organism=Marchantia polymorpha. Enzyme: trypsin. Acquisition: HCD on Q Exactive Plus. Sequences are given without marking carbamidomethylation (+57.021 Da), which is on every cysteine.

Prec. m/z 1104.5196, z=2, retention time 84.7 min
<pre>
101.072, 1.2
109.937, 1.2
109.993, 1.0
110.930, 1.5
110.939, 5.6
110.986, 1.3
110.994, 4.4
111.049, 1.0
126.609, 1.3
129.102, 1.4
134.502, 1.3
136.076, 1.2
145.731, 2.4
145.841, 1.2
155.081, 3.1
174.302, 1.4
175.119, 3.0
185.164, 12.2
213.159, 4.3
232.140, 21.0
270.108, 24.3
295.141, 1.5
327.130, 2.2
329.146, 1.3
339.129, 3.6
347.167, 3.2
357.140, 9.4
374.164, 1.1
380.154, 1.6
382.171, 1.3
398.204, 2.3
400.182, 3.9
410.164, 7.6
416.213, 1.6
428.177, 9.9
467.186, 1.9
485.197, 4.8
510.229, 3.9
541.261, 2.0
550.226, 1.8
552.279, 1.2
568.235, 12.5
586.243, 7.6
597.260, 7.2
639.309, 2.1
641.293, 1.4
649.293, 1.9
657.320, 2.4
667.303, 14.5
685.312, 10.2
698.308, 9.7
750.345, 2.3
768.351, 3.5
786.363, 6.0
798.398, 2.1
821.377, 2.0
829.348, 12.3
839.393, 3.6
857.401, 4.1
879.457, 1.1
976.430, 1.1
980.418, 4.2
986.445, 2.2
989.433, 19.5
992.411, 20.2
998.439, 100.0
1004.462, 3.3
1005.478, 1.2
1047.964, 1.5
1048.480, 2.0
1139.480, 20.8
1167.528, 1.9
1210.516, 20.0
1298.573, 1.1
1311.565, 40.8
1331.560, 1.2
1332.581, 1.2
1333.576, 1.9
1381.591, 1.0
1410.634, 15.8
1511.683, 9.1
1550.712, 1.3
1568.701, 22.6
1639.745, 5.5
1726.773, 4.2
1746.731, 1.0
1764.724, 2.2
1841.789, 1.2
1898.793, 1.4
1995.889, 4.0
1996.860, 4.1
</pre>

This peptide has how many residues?
21 residues long.

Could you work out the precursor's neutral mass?
2207.025 Da, obtained as 2 × (m/z − 1.00728).

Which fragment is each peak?
* 136.076 = imm Y
* 155.081 = int PG
* 175.119 = y1+
* 185.164 = a2+
* 213.159 = b2+
* 232.140 = y2+
* 270.108 = int PGD
* 347.167 = y3+
* 357.140 = int PGDS
* 428.177 = int PGDSA
* 485.197 = int PGDSAG
* 510.229 = y4+
* 597.260 = y5+
* 698.308 = y6+
* 798.398 = b9+
* 829.348 = y7+
* 879.457 = b10-H2O+
* 989.433 = y19-H2O++
* 992.411 = y8+
* 998.439 = y19++
* 1047.964 = y20++
* 1139.480 = y9+
* 1210.516 = y10+
* 1311.565 = y11+
* 1410.634 = y12+
* 1511.683 = y13+
* 1568.701 = y14+
* 1639.745 = y15+
* 1726.773 = y16+
* 1841.789 = y17+

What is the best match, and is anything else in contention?
LVPGDSAGTVTAFYMTSYDGR
Match confidence: 99%